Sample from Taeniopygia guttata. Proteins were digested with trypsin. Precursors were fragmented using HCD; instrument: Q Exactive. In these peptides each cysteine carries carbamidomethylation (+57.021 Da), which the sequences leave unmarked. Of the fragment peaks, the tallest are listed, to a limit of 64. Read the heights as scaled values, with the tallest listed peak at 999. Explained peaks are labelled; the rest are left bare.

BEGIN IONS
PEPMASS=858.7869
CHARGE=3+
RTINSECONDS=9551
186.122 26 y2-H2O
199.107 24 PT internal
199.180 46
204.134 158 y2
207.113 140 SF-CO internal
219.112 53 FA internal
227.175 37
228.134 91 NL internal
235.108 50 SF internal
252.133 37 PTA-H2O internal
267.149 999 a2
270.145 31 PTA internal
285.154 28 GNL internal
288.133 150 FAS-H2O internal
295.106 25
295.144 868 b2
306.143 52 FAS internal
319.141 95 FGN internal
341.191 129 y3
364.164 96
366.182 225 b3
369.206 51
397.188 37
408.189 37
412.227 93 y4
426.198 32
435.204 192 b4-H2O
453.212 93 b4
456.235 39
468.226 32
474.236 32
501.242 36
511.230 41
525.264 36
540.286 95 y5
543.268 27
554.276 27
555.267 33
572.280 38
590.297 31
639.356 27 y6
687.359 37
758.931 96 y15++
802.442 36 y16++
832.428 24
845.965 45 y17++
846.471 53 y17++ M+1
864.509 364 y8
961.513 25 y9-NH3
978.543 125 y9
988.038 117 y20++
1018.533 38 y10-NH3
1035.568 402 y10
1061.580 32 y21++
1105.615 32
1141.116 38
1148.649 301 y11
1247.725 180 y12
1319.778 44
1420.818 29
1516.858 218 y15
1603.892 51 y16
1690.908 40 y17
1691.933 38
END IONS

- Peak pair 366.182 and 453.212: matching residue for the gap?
  The distance between the peaks is 87.030, which fits the residue mass of serine (S), 87.032.

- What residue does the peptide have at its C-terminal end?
  Residue: lysine (K).

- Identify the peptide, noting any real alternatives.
  FFASFGNLSSPTAVLGNPKVQAHGK (0.99)

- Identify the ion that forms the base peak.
  m/z: 267.149 | Ion: a2 | Description: the first 2 residues (FF), charge 1+, minus CO

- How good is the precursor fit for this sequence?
  Theoretical m/z 858.7870; mass error -0.1 ppm.

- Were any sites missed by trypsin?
  1, namely after K19.